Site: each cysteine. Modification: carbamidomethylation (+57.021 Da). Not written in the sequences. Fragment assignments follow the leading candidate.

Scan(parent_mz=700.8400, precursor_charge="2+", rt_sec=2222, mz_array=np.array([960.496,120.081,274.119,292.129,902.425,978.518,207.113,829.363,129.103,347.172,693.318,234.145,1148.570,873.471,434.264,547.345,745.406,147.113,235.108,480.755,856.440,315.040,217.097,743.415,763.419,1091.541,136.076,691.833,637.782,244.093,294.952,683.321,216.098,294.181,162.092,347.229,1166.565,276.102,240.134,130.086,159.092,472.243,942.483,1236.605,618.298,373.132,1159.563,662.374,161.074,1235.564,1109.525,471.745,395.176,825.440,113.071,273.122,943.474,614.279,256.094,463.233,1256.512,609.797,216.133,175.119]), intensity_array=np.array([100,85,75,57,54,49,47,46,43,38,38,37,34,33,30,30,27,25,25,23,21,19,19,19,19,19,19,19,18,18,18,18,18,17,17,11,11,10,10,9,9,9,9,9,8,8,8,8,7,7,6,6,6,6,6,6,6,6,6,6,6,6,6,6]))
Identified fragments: 960.496 = y9-H2O; 120.081 = imm F; 274.119 = b3-H2O; 292.129 = b3; 978.518 = y9; 207.113 = a2; 129.103 = y1-H2O; 234.145 = y2; 1148.570 = y11-H2O; 873.471 = y8-H2O; 434.264 = y4; 547.345 = y5; 745.406 = y7-H2O; 147.113 = y1; 235.108 = b2; 480.755 = y9-H2O^2; 217.097 = b2-H2O; 763.419 = y7; 1091.541 = y10-H2O; 691.833 = precursor-H2O^2; 216.098 = int. SQ; 347.229 = y3; 1166.565 = y11; 276.102 = int. SGM; 130.086 = y1-NH3; 618.298 = y12-H2O^2; 662.374 = y6; 216.133 = y2-H2O
Assignment: FSGMSQTDLSLSK, very strong
Formula: C59H97N15O22S; Calculated monoisotopic mass: 1399.6653 Da; Precursor error: +0.1 ppm; Intensity explained: 63%; Cleavages seen: 10 of 12; Protein's organism: Homo sapiens; Neutral mass: 1399.665 Da; Residues the ladder does not order: F1-S2, S5-Q6

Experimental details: The sample derives from Homo sapiens. Frag. method: HCD.